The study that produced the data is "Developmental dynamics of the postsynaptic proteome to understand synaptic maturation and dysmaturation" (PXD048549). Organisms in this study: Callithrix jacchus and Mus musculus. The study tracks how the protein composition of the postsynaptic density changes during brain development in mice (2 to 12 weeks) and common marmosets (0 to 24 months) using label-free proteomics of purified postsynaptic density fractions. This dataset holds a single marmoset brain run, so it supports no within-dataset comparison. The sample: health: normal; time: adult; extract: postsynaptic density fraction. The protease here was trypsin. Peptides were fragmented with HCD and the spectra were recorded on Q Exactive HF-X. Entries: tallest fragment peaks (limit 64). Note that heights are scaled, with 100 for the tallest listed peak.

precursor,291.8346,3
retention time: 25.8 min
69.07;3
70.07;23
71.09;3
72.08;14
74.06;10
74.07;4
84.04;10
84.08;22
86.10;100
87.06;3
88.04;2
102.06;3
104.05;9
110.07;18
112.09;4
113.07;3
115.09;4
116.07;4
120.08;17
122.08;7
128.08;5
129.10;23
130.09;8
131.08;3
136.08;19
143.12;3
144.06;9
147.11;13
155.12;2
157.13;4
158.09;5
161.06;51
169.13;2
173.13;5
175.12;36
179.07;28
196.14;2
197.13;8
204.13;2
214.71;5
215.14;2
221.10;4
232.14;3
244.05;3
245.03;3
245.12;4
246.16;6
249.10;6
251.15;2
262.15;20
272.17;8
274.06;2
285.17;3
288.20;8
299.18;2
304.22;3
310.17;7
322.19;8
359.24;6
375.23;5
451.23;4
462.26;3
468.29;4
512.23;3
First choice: KGGKPGSSR (low)
Precursor neutral mass: 872.482 Da
Identified fragments:
69.07;3 [?]
70.07;23 [immonium P]
71.09;3 [?]
72.08;14 [?]
74.06;10 [?]
74.07;4 [?]
84.04;10 [?]
84.08;22 [immonium K-NH3]
86.10;100 [?]
87.06;3 [?]
88.04;2 [?]
102.06;3 [?]
104.05;9 [?]
110.07;18 [?]
112.09;4 [immonium R-NH3]
113.07;3 [b3-H2O 2+]
115.09;4 [?]
116.07;4 [?]
120.08;17 [?]
122.08;7 [?]
128.08;5 [?]
129.10;23 [?]
130.09;8 [?]
131.08;3 [?]
136.08;19 [?]
143.12;3 [?]
144.06;9 [?]
147.11;13 [?]
155.12;2 [?]
157.13;4 [?]
158.09;5 [y1-NH3]
161.06;51 [?]
169.13;2 [?]
173.13;5 [?]
175.12;36 [y1]
179.07;28 [?]
196.14;2 [?]
197.13;8 [?]
204.13;2 [?]
214.71;5 [?]
215.14;2 [?]
221.10;4 [?]
232.14;3 [?]
244.05;3 [?]
245.03;3 [?]
245.12;4 [y2-NH3]
246.16;6 [?]
249.10;6 [?]
251.15;2 [?]
262.15;20 [y2]
272.17;8 [?]
274.06;2 [?]
285.17;3 [?]
288.20;8 [?]
299.18;2 [?]
304.22;3 [?]
310.17;7 [?]
322.19;8 [?]
359.24;6 [?]
375.23;5 [?]
451.23;4 [?]
462.26;3 [?]
468.29;4 [b5]
512.23;3 [?]